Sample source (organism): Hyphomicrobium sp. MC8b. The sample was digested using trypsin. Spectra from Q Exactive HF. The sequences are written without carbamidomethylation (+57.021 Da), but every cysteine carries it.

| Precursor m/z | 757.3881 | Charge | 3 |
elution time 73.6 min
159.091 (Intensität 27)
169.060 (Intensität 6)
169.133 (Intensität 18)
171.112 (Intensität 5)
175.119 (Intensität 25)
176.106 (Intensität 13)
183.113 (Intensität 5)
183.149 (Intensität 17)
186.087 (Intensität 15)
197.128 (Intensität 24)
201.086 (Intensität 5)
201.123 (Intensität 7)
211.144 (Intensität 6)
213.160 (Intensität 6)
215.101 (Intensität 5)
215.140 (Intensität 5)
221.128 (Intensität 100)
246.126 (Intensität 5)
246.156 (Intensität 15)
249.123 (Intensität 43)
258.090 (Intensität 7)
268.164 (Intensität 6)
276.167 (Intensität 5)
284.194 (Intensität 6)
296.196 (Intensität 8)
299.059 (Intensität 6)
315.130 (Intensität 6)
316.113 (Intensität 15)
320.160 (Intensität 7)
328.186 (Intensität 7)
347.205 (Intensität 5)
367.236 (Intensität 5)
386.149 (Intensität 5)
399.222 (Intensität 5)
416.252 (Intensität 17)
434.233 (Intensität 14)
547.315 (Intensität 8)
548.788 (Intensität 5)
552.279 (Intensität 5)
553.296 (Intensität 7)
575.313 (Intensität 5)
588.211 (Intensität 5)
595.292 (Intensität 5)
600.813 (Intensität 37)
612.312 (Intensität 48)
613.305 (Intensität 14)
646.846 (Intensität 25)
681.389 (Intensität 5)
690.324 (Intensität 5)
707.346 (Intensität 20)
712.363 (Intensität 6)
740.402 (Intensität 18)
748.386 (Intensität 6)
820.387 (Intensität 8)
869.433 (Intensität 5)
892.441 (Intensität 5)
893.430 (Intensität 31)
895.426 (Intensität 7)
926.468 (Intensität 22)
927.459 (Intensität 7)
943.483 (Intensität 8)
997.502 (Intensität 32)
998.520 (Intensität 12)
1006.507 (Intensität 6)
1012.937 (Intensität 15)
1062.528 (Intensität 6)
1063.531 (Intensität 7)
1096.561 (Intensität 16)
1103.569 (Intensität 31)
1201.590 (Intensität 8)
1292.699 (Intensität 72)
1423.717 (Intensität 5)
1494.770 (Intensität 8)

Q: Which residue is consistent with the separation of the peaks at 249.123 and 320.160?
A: A gap of 71.037 fits alanine (A), residue mass 71.037.

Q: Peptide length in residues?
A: Peptide length = 21 residues.

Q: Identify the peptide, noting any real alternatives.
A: TFAEDVLAMPVVAGEKPPNER
Conf.: 0.99

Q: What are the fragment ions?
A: a2 at 221.128, y12 at 1292.699, y5 at 612.312, b2 at 249.123, y9 at 997.502, y1 at 175.119, y12(2+) at 646.846, internal PV at 197.128, y8 at 926.468, internal PV-CO at 169.133, y6 at 740.402, y10 at 1096.561, internal AED at 316.113, internal PVV at 296.196, y14 at 1494.770, b3 at 320.160, internal DVL at 328.186, internal PVVAGE at 553.296, internal VL at 213.160, y13(2+) at 712.363, internal VLA at 284.194, internal DV at 215.101, y13 at 1423.717, internal AE at 201.086, y7 at 869.433, internal VA at 171.112, y10(2+) at 548.788, internal DVLA at 399.222, y5-NH3 at 595.292

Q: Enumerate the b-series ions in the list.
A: b2 and b3.

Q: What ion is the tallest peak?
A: At m/z 221.128 the ion is a2, which denotes the first 2 residues (TF), charge 1+, minus CO.